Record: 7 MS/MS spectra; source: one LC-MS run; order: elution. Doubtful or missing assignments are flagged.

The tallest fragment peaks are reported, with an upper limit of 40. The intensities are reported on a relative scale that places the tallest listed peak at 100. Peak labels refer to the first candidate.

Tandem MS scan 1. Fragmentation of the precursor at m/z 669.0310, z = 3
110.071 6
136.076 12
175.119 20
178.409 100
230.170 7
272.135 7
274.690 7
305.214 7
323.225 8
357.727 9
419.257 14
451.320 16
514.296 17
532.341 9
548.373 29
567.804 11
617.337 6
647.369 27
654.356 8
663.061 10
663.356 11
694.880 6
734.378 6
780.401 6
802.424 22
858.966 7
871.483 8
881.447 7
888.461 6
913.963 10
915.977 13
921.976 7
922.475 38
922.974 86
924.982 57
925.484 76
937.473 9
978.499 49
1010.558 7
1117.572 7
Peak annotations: y1 +R = 175.119, y5 = 617.337, y6 +Y = 780.401, y7 +T = 881.447, y8 +P = 978.499, y9++ +R = 567.804, b1 +(+304.21)-N = 419.257, b2 +L = 532.341, b3 +D = 647.369, b5 +IE(-18.01) = 871.483, b6++ +R = 514.296, b9++ +PTY = 694.880, b11++ +TN = 802.424, b12++ +L = 858.966, y2-NH3 = 272.135, y9-NH3 = 1117.572, b6-NH3 = 1010.558, p-NH3+++ = 663.356, immonium Y = 136.076, tag ion = 305.214
Likeliest peptide: (+304.21)-NLDIE(-18.01)RPTYTNLNR
How sure: 85%
Formula: C81[13C]7H142N24[15N]2O27 | Intensity explained: 34% | Cleavages seen: 11 of 13

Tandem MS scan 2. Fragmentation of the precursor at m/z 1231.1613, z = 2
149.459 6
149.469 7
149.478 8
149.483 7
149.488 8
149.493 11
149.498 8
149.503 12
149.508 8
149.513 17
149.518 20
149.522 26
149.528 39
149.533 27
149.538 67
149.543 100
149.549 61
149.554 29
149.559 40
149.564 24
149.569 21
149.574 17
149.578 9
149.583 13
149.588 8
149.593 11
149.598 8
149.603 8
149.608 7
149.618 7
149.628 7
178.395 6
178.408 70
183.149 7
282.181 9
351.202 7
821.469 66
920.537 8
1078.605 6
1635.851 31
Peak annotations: y5 = 821.469, y6 +V = 920.537, y8 +GT = 1078.605, y14 = 1635.851
Likeliest peptide: TVGTPIASVPGSTNTGTVPGSEK(+304.21)
How sure: 60%

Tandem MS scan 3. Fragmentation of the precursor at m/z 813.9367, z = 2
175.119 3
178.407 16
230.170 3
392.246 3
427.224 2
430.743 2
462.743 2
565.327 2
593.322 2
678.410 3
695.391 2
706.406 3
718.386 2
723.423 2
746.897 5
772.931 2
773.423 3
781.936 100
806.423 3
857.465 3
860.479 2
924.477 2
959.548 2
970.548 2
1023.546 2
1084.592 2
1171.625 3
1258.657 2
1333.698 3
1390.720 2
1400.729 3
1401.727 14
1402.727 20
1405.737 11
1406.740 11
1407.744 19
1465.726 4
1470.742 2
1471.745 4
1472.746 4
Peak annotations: y1 +R = 175.119, b1 +(+304.21)-S = 392.246, b3 +SN = 593.322, b4 +L = 706.406, b6 +M(+15.99)A = 924.477, b7 +V = 1023.546, y8-CH4SO = 857.465, y9-CH4SO = 970.548, y10-CH4SO = 1084.592, y11-CH4SO = 1171.625, b6-CH4SO = 860.479, b7-CH4SO = 959.548, a3 = 565.327, a4 = 678.410, p-CH4SO++ = 781.936
Likeliest peptide: (+304.21)-SSNLM(+15.99)AVC(+57.02)VLGR
How sure: 85%
Formula: C61[13C]7H120N18[15N]2O21S2 | Intensity explained: 48% | Cleavages seen: 6 of 11 | From protein: Insulin-degrading enzyme (IDE, P14735)

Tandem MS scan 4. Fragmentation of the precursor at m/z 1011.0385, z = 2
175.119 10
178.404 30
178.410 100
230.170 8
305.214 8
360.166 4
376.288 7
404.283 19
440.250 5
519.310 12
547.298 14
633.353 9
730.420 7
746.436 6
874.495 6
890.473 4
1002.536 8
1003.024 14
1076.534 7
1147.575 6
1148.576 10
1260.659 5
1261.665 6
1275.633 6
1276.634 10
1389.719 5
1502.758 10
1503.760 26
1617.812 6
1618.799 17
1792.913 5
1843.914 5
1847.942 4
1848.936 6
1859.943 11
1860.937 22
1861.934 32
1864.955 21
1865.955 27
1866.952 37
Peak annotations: y1 +R = 175.119, y4 +GIW(+15.99) = 547.298, y7 +LTE = 890.473, y9 +GE = 1076.534, y10 +A = 1147.575, y11 +Q = 1275.633, y13 +NI = 1502.758, b1 +(+304.21)-V = 404.283, b2 +D = 519.310, b3 +N = 633.353, b4 +I = 746.436, b5 +Q = 874.495, y2-NH3 = 360.166, a1 = 376.288, tag ion = 305.214
Likeliest peptide: (+304.21)-VDNIQAGELTEGIW(+15.99)R
How sure: 75%

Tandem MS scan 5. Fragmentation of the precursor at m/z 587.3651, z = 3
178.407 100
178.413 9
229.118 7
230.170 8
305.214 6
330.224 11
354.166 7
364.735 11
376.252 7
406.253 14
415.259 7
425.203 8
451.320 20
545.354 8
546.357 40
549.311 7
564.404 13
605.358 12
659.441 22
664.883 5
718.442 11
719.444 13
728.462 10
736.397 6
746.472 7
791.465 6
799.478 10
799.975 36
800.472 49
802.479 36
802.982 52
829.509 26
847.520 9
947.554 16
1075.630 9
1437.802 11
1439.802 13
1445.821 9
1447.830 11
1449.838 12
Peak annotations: y1 +K(+304.21) = 451.320, y2 +L = 564.404, b1 +(+304.21)-A = 376.252, b3 +GI = 546.357, b4 +I = 659.441, b5 +S = 746.472, b6 +T = 847.520, b2-H2O = 415.259, b5-H2O = 728.462, b6-H2O = 829.509, tag ion = 305.214
Likeliest peptide: (+304.21)-AGIISTVEVLK(+304.21) with a sodium ion in place of a proton (+21.982 Da); the site is not settled
How sure: 90%
From protein: Puromycin-sensitive aminopeptidase (NPEPPS, P55786)

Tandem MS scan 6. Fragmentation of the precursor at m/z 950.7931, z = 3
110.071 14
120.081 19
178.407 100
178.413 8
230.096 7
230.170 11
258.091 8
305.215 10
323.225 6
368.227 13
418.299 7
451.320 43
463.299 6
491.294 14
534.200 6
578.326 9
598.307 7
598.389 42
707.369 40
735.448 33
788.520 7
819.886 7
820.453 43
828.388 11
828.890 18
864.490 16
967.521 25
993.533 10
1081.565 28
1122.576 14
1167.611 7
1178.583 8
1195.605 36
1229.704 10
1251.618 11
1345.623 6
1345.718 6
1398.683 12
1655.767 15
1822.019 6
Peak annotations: y1 +K(+304.21) = 451.320, y2 +F = 598.389, y3 +H = 735.448, y3++ = 368.227, y4 +E = 864.490, y5 +E = 993.533, y6 +E = 1122.576, y7 +E = 1251.618, y8 +F = 1398.683, y10 +PC(+57.02) = 1655.767, y10++ = 828.388, b1 +(+304.21)-W = 491.294, b2 +S = 578.326, b3 +E = 707.369, b4 +I = 820.453, b5 +F = 967.521, b6 +N = 1081.565, b7 +N = 1195.605, b7-NH3 = 1178.583, a1 = 463.299, a7 = 1167.611, int. PC(+57.02)-CO = 230.096, int. PC(+57.02) = 258.091, int. PC(+57.02)FE = 534.200, immonium H = 110.071, immonium F = 120.081, tag ion = 305.215, y10++ isotope = 828.890
Likeliest peptide: (+304.21)-WSEIFNNPC(+57.02)FEEEEHFK(+304.21)
How sure: 99%
Formula: C118[13C]14H186N26[15N]4O38S | Intensity explained: 74% | Cleavages seen: 15 of 16 | From protein: Presequence protease, mitochondrial (PITRM1, Q5JRX3)

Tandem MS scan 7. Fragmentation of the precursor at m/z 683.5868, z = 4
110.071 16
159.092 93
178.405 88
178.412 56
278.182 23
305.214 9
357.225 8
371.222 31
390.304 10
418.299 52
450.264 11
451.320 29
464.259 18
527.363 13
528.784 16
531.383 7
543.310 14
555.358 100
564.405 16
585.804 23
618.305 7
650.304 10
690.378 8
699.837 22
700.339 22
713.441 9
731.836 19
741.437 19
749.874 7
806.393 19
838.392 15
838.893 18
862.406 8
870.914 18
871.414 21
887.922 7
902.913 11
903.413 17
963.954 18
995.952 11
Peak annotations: y1 +K(+304.21) = 451.320, y2 +I = 564.405, y8++ = 650.304, y9++ +Y = 731.836, y11++ +NV = 838.392, y12++ +E = 902.913, y13++ +W = 995.952, b1 +(+304.21)-I = 418.299, b2 +H = 555.358, b2++ = 278.182, b3 +W = 741.437, b3++ = 371.222, b4++ +W = 464.259, b5++ +E = 528.784, b6++ +N = 585.804, y8-CH4SO++ = 618.305, y9-CH4SO++ = 699.837, y11-CH4SO++ = 806.393, y12-CH4SO++ = 870.914, y13-CH4SO++ = 963.954, a1 = 390.304, a2 = 527.363, a3 = 713.441, immonium H = 110.071, immonium W = 159.092, tag ion = 305.214, y9-CH4SO++ isotope = 700.339, y11++ isotope = 838.893, y12-CH4SO++ isotope = 871.414, y12++ isotope = 903.413
Likeliest peptide: (+304.21)-IHWWENVYGFDM(+15.99)SC(+57.02)IK(+304.21), carrying a sodium ion in place of a proton (+21.982 Da) at an undetermined site
How sure: 90%
From protein: Protein arginine N-methyltransferase 1 (PRMT1, Q99873)

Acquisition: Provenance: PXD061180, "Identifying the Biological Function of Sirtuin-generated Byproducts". The biological source of the sample is Homo sapiens. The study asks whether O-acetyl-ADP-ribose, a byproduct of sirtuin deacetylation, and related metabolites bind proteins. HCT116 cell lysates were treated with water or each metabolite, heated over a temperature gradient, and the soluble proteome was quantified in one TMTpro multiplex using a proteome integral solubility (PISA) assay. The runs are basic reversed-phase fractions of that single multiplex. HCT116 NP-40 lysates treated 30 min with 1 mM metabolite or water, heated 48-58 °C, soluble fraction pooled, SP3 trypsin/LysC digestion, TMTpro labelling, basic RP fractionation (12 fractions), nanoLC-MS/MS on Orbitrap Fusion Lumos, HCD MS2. The sample: strain: HCT116; material: cell lysate; extract: soluble fraction after 48-58 °C heat gradient; multiplexed treatments: water control, O-acetyl-ADP-ribose, ADP-ribose, nicotinamide, NAD, AMP (1 mM each). Digestion: trypsin. How were the spectra acquired? On Orbitrap Fusion Lumos, using HCD.